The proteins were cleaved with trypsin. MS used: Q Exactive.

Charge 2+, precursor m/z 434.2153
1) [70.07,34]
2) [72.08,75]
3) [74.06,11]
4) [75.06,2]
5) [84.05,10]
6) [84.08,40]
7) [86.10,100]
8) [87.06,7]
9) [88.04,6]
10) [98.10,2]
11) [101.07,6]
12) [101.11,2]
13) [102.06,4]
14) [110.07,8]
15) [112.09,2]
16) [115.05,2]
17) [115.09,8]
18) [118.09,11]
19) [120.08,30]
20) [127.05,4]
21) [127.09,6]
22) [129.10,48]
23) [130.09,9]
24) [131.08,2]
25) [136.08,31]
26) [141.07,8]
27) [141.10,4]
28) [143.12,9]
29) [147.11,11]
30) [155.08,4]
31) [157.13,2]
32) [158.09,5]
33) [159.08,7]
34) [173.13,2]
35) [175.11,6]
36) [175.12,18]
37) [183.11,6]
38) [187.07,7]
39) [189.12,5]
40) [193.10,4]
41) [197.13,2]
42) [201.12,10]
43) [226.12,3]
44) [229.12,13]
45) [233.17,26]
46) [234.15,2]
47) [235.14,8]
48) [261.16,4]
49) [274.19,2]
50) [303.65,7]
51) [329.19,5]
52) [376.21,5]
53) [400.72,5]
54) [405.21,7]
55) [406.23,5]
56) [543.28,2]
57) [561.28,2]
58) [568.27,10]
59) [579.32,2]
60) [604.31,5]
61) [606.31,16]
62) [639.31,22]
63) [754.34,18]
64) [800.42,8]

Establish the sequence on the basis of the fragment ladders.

Precursor at m/z 434.2153 and 2+, hence neutral mass 866.416 Da.

Series: y; read from: C-terminus; start: water plus a proton (19.018):
y1 175.12: +156.10 = R
y3 405.21: +230.09 = perhaps E + T, or M + V (order unknown)
y4 568.27: +163.06 = Y
y5 639.31: +71.04 = A
y6 754.34: +115.03 = D
From the end of the y ladder to the whole peptide (MH+): 113.08 = L/I

These steps get as far as LDAY<230.09>R, leaving the gaps open. Any L could be I.

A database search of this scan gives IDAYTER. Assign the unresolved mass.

TE accounts for the 230.09 gap (calc. 230.090).
Whole peptide: calculated 866.413 Da, measured 866.416.

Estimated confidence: 98%
Peak annotations: 86.10 = Imm-L/I, 136.08 = Imm-Y, 639.31 = y5, 754.34 = y6, 175.12 = y1, 229.12 = b2, 74.06 = Imm-T, 201.12 = a2, 84.05 = Imm-E-H2O, 568.27 = y4, 405.21 = y3, 88.04 = Imm-D, 158.09 = y1-NH3, 102.06 = Imm-E, 112.09 = Imm-R-NH3